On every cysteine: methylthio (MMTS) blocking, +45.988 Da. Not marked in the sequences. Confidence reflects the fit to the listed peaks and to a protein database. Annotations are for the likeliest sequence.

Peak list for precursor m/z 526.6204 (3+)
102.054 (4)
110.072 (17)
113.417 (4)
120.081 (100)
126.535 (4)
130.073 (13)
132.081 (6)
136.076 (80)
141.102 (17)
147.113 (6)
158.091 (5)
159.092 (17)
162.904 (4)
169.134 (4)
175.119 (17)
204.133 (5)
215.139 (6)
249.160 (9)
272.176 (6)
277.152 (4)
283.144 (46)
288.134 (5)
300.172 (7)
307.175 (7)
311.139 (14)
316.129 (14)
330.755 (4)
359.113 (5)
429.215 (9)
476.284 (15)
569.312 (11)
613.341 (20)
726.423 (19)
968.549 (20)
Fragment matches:
y1 +R	175.119
y4 +STI	476.284
y5 +H	613.341
y5(2+)	307.175
y6 +L	726.423
y8 +EI	968.549
b2 +FY	311.139
y1-NH3	158.091
y9-NH3(2+)	569.312
a2	283.144
int(TI)	215.139
int(YI-CO)	249.160
int(IW-CO)	272.176
int(YI)	277.152
int(WE-CO)	288.134
int(IW)	300.172
int(WE)	316.129
int(IWE)	429.215
E immonium	102.054
H immonium	110.072
F immonium	120.081
Y immonium	136.076
W immonium	159.092
Top hit: FYIWEILHSTIR
Match confidence: 0.99
Other candidates: none in contention
Share of listed intensity explained: 86%
Bond coverage: 6 of 11
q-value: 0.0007
Protein: Nuclear cap-binding protein subunit 1 (NCBP1, Q5ZJZ6)
Location: 637-648
Organism: Gallus gallus
Order not fixed by the main ion series: F1-Y2, I3-W4, E5-I6, S9-I11

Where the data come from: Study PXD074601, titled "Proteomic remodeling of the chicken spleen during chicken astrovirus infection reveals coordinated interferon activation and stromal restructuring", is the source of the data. This one is from Gallus gallus. The sample: strain: specific-pathogen-free White Leghorn; material: spleen; time: 4 days post-infection. The protein sample was treated with trypsin for digestion. The measurements were made on Q Exactive.